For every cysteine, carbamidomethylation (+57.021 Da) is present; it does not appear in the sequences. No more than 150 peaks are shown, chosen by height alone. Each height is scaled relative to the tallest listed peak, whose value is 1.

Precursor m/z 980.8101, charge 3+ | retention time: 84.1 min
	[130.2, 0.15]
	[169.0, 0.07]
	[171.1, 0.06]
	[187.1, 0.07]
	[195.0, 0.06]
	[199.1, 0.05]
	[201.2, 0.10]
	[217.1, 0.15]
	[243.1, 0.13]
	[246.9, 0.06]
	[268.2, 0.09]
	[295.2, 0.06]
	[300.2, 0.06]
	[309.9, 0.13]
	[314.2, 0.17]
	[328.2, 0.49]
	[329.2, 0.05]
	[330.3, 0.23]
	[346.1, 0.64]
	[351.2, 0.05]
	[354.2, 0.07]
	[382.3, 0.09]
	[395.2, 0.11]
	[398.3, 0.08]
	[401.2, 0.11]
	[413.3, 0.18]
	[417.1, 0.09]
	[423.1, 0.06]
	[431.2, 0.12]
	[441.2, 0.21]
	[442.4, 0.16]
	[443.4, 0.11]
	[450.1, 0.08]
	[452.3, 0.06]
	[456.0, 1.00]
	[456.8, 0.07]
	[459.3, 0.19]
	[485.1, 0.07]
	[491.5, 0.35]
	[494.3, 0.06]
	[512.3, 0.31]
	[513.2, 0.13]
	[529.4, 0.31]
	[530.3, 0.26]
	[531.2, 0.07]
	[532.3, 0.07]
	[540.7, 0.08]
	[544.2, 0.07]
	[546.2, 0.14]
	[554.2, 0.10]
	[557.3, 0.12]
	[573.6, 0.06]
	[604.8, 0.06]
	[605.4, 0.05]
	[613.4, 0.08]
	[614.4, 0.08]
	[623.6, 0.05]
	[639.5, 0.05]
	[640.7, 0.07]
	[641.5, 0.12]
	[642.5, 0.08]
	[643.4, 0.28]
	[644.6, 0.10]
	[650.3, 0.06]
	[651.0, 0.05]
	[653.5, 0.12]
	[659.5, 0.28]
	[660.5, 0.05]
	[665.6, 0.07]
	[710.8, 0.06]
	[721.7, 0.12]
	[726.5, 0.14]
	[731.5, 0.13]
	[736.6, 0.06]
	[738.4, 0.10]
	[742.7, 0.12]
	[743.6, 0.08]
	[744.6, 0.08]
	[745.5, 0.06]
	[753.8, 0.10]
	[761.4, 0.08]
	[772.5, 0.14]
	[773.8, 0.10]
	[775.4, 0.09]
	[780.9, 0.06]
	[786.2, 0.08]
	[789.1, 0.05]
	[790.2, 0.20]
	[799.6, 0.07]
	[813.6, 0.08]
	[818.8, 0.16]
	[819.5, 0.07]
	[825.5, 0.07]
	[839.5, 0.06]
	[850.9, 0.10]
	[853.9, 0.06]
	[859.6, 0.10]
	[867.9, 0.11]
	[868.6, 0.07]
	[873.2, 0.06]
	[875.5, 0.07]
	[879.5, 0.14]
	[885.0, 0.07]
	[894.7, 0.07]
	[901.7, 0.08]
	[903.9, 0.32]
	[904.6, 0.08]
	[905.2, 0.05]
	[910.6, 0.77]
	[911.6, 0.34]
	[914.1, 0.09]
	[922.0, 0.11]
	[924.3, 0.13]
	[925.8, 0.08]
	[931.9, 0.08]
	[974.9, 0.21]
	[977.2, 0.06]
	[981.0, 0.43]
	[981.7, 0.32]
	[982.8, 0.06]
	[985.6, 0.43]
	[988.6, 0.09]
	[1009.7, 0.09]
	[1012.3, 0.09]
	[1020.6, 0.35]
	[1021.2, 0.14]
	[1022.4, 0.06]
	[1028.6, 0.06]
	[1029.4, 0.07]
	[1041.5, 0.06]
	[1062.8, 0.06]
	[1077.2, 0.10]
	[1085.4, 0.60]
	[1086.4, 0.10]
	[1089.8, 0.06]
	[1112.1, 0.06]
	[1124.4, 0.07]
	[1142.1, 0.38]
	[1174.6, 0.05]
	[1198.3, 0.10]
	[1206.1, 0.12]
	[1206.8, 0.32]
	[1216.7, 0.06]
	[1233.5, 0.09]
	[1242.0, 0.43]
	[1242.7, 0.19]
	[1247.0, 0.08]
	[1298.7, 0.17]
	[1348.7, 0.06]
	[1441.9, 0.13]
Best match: ESEIAEIEAYAVGHGSMGQAPAVNPGSLR - firm
Mods: none
Precursor mass error: +0.0 ppm
Matched intensity: 43%
Bonds covered: 17 of 28
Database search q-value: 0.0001
Measured neutral mass: 2939.408 Da
Assignments:
  529.4 y5
  643.4 y6
  742.7 y7
  813.6 y8
  910.6 y9
  456.0 y9²⁺
  491.5 y10²⁺
  1441.9 y15
  721.7 y15²⁺
  790.2 y16²⁺
  818.8 y17²⁺
  867.9 y18²⁺
  903.9 y19²⁺
  1020.6 y21²⁺
  1085.4 y22²⁺
  1142.1 y23²⁺
  1206.1 y24²⁺
  1242.0 y25²⁺
  346.1 b3
  459.3 b4
  659.5 b6
  772.5 b7
  328.2 b3-H2O
  512.3 b5-H2O
  217.1 b2 or y4²⁺
  974.9 precursor-H2O³⁺
  513.2 b5-H2O isotope
  644.6 y6 isotope
  660.5 b6 isotope
  911.6 y9 isotope

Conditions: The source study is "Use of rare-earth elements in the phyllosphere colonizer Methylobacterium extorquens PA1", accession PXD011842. The sample is from Methylorubrum extorquens PA1. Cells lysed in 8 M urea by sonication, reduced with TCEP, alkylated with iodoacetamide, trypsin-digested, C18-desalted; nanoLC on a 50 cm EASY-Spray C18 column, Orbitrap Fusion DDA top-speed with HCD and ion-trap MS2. Conditions of this sample: strain: PA1; material: bacterial cells. The sample was digested using trypsin. For these measurements the instrument was Orbitrap Fusion and fragmentation was done by HCD. Fragments were measured at unit resolution, so match them within 0.5 m/z.